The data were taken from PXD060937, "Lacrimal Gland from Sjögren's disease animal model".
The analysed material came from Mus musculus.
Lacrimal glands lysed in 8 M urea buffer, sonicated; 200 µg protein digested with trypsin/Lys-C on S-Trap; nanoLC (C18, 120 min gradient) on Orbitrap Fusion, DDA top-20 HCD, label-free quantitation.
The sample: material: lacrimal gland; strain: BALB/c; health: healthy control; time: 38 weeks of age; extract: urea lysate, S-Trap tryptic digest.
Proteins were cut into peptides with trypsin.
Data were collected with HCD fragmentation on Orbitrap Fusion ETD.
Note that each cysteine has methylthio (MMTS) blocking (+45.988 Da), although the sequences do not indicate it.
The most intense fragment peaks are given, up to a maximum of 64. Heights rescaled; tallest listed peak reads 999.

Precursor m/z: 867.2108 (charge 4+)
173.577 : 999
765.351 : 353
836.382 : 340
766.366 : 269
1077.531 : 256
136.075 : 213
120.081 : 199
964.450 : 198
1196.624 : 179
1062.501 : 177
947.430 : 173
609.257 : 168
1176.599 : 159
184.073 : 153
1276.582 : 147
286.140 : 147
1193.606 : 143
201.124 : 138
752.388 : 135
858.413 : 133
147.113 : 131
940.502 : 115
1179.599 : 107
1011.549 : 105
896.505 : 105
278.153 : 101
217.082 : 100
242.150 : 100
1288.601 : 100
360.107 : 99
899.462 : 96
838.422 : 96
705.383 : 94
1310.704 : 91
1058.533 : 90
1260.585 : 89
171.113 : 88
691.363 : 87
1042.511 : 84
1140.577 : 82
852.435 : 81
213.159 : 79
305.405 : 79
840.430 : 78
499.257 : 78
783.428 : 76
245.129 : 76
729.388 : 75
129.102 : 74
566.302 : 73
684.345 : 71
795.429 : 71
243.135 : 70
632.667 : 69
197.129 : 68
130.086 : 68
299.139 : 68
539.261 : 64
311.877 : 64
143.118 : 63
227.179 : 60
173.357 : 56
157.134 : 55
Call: GLDVGLEVVENALLALQGPTATQVLQAGVTDDMK [90%]
Modified residues: none
Formula: C150H253N39O52S
Precursor mass error: +2.0 ppm
Matched intensity: 35%
From protein: Aminomethyltransferase, mitochondrial (Amt, Q8CFA2)
Organism: Mus musculus
Measured neutral mass: 3464.814 Da
Residues whose order the peaks leave open: G1-L2, V4-E7, V9-E10, N11-A12, L13-Q23, G28-V29, T30-D32
What each peak is:
173.577 : 999 <unassigned>
765.351 : 353 <y7>
836.382 : 340 <y8>
766.366 : 269 <unassigned>
1077.531 : 256 <y10>
136.075 : 213 <unassigned>
120.081 : 199 <unassigned>
964.450 : 198 <y9>
1196.624 : 179 <b12>
1062.501 : 177 <unassigned>
947.430 : 173 <y9-NH3>
609.257 : 168 <y5>
1176.599 : 159 <y11>
184.073 : 153 <unassigned>
1276.582 : 147 <unassigned>
286.140 : 147 <b3>
1193.606 : 143 <unassigned>
201.124 : 138 <unassigned>
752.388 : 135 <unassigned>
858.413 : 133 <unassigned>
147.113 : 131 <y1>
940.502 : 115 <unassigned>
1179.599 : 107 <b12-NH3>
1011.549 : 105 <b10>
896.505 : 105 <unassigned>
278.153 : 101 <y2>
217.082 : 100 <unassigned>
242.150 : 100 <unassigned>
1288.601 : 100 <unassigned>
360.107 : 99 <unassigned>
899.462 : 96 <unassigned>
838.422 : 96 <unassigned>
705.383 : 94 <unassigned>
1310.704 : 91 <unassigned>
1058.533 : 90 <unassigned>
1260.585 : 89 <unassigned>
171.113 : 88 <b2>
691.363 : 87 <unassigned>
1042.511 : 84 <unassigned>
1140.577 : 82 <unassigned>
852.435 : 81 <unassigned>
213.159 : 79 <unassigned>
305.405 : 79 <unassigned>
840.430 : 78 <unassigned>
499.257 : 78 <unassigned>
783.428 : 76 <b8>
245.129 : 76 <unassigned>
729.388 : 75 <unassigned>
129.102 : 74 <y1-H2O>
566.302 : 73 <unassigned>
684.345 : 71 <b7>
795.429 : 71 <unassigned>
243.135 : 70 <unassigned>
632.667 : 69 <unassigned>
197.129 : 68 <unassigned>
130.086 : 68 <y1-NH3>
299.139 : 68 <unassigned>
539.261 : 64 <y10^2>
311.877 : 64 <unassigned>
143.118 : 63 <a2>
227.179 : 60 <unassigned>
173.357 : 56 <unassigned>
157.134 : 55 <unassigned>